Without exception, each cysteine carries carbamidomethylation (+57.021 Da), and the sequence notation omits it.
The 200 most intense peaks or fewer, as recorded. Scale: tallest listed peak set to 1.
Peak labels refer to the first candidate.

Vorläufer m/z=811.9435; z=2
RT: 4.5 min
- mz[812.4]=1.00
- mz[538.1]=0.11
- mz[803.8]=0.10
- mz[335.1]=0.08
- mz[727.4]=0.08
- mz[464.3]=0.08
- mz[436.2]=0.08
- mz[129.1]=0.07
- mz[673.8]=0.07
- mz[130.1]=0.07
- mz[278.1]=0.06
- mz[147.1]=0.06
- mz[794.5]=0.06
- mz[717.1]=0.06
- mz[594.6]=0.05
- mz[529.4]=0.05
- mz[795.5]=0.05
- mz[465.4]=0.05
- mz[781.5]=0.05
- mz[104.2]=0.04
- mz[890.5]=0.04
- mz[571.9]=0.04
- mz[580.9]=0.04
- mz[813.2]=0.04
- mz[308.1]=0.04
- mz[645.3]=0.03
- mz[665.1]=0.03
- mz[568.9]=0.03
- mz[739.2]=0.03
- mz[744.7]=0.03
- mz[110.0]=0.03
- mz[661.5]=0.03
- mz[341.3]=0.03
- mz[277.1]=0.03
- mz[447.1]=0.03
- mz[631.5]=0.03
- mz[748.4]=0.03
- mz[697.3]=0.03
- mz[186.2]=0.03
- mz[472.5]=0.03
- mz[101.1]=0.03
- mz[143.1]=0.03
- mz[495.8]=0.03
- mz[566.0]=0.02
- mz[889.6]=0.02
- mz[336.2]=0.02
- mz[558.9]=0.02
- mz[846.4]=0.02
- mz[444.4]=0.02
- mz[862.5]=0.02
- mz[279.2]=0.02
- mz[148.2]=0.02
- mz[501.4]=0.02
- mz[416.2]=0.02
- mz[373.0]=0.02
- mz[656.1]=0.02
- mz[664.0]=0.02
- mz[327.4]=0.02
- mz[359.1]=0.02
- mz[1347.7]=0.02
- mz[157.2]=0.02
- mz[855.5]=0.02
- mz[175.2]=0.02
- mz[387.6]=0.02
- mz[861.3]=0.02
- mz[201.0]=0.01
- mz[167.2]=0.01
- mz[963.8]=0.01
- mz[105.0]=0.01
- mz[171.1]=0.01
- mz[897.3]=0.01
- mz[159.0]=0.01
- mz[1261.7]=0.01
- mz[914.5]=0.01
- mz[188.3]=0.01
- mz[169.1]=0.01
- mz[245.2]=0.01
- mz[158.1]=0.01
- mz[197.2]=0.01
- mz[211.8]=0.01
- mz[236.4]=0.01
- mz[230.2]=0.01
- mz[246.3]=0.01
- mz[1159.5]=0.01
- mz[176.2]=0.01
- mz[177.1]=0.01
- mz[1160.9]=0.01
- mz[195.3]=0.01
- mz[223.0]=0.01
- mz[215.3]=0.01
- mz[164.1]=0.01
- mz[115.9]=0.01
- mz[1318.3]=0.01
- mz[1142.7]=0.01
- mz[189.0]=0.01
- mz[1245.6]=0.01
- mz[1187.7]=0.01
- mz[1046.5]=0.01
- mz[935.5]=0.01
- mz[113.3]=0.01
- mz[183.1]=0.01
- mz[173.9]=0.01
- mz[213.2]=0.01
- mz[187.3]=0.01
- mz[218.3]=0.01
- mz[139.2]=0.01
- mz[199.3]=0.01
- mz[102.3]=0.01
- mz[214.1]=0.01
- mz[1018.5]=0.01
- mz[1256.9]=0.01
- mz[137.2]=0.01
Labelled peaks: {"803.8": "p-NH3²⁺", "335.1": "y_3", "464.3": "b_4", "436.2": "y_4", "129.1": "y_1-H2O", "278.1": "y_2", "147.1": "y_1", "104.2": "M immonium", "308.1": "b_3", "110.0": "H immonium", "143.1": "a_2", "889.6": "b_8", "862.5": "y_8", "171.1": "b_2", "1159.5": "y_11", "1142.7": "y_11-NH3", "1187.7": "b_11", "1046.5": "a_10"}
Top candidate: VAHRPVTQQGLTGMK
Chance of being right: 99%
Monoisotopic mass: 1621.8722 Da; Intensity explained: 20%; Bonds covered: 9 of 14; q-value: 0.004; Residues the ladder does not order: V1-A2, P5-T7, Q9-L11

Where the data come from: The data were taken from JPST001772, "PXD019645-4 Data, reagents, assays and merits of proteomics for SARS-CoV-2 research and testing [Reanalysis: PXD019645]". Spectral libraries for DIA and PRM assays of viral proteins were also generated. The proteins were cleaved with trypsin. The spectra were recorded on Orbitrap Fusion Lumos. Fragment masses are of low resolution, good to about 0.5 m/z.